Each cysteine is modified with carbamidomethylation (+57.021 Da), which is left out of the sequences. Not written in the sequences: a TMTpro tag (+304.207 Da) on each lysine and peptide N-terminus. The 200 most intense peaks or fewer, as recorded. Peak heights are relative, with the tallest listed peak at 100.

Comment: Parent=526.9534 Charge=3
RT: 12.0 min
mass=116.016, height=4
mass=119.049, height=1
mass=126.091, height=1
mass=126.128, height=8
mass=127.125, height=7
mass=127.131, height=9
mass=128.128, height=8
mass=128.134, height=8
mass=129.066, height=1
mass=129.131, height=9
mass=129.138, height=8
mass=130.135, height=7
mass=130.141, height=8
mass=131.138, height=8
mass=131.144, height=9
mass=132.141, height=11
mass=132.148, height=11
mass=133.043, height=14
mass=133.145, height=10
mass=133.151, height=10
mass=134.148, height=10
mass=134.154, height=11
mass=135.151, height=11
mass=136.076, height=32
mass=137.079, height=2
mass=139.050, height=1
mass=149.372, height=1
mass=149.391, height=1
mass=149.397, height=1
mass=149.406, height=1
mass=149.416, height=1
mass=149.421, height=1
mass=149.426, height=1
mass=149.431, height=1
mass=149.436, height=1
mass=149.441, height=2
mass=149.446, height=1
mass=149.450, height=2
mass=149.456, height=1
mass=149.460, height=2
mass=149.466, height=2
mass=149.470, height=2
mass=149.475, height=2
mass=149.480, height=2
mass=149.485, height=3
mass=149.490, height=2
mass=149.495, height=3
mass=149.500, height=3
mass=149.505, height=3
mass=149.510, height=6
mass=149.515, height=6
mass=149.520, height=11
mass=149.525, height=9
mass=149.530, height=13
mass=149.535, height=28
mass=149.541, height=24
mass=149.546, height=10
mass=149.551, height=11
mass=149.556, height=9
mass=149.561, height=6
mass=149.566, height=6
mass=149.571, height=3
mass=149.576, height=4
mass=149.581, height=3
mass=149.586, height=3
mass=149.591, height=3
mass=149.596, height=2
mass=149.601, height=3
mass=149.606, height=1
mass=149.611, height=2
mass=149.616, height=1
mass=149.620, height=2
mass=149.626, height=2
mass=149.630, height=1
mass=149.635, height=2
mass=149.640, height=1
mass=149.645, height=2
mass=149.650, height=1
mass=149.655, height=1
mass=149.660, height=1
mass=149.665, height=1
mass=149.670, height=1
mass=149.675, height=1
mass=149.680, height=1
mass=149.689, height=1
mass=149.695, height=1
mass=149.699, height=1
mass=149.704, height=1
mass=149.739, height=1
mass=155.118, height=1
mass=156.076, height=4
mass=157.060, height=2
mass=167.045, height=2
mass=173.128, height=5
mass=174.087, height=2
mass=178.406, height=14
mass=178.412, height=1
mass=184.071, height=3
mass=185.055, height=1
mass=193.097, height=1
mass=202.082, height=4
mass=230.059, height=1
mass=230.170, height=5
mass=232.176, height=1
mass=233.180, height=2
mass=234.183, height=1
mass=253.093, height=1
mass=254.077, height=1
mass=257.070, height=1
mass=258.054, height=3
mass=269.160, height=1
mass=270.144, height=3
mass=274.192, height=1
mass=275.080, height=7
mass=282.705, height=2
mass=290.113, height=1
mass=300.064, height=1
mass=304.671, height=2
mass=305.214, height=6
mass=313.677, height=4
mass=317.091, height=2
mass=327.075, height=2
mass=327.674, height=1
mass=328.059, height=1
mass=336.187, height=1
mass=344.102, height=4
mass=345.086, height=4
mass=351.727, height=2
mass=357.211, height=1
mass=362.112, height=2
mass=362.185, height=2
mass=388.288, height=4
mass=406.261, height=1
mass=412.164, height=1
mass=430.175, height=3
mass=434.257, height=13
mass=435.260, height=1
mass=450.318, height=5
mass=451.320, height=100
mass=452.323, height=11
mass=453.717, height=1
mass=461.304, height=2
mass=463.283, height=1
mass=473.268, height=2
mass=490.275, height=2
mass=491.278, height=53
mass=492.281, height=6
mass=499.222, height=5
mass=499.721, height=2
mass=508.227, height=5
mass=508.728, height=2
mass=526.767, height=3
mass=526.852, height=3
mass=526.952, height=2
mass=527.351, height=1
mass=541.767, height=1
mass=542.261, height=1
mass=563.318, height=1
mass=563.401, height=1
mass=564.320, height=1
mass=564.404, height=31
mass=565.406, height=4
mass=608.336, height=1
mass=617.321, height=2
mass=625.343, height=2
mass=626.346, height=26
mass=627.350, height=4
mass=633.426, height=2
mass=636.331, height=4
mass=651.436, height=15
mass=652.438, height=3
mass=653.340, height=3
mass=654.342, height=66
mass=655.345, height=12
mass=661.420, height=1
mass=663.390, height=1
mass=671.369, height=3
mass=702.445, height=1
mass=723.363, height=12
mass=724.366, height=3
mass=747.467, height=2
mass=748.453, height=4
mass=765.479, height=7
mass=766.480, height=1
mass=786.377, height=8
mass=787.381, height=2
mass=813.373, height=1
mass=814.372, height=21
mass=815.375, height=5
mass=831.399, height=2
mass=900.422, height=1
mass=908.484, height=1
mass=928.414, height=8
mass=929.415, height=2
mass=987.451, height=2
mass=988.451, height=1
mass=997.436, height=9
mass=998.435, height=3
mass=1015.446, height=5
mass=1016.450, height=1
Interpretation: EGYCNSLK
Confidence: confident
Mods: only the fixed ones; Elemental formula: C56[13C]14H113N13[15N]4O21S; Monoisotopic mass: 1577.8369 Da; Mass error: +0.9 ppm; Bond coverage: 7 of 7; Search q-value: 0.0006; Source protein: Cytochrome c oxidase assembly factor 5 (COA5, Q86WW8); Protein positions: 44-51
Marked peaks: {"451.320": "y1", "564.404": "y2", "282.705": "y2^2+", "651.436": "y3", "765.479": "y4", "434.257": "b1", "491.278": "b2", "654.342": "b3", "814.372": "b4", "928.414": "b5", "1015.446": "b6", "274.192": "y2-NH3^2+", "633.426": "y3-H2O", "747.467": "y4-H2O", "748.453": "y4-NH3", "908.484": "y5-NH3", "473.268": "b2-H2O", "636.331": "b3-H2O", "997.436": "b6-H2O", "406.261": "a1", "463.283": "a2", "626.346": "a3", "786.377": "a4", "900.422": "a5", "987.451": "a6", "526.952": "p^3+", "174.087": "NS-CO internal", "184.071": "NS-H2O internal", "202.082": "NS internal", "275.080": "CN internal", "344.102": "CNS-H2O internal", "362.112": "CNS internal", "133.043": "Imm-C(cam)", "136.076": "Imm-Y", "305.214": "cleaved tag", "126.128": "reporter", "127.125": "reporter", "127.131": "reporter", "128.128": "reporter", "128.134": "reporter", "129.131": "reporter", "129.138": "reporter", "130.135": "reporter", "130.141": "reporter", "131.138": "reporter", "131.144": "reporter", "132.141": "reporter", "132.148": "reporter", "133.145": "reporter", "133.151": "reporter", "134.148": "reporter", "134.154": "reporter", "135.151": "reporter", "137.079": "Imm-Y M+1", "435.260": "b1 M+1", "452.323": "y1 M+1", "492.281": "b2 M+1", "565.406": "y2 M+1", "627.350": "a3 M+1", "652.438": "y3 M+1", "655.345": "b3 M+1", "766.480": "y4 M+1", "787.381": "a4 M+1", "815.375": "b4 M+1", "929.415": "b5 M+1", "988.451": "a6 M+1", "998.435": "b6-H2O M+1", "1016.450": "b6 M+1"}

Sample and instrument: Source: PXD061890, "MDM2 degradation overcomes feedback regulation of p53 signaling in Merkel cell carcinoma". This one is from Homo sapiens. Digestion enzyme: trypsin. The instrument was Orbitrap Fusion Lumos, and the fragmentation method was HCD.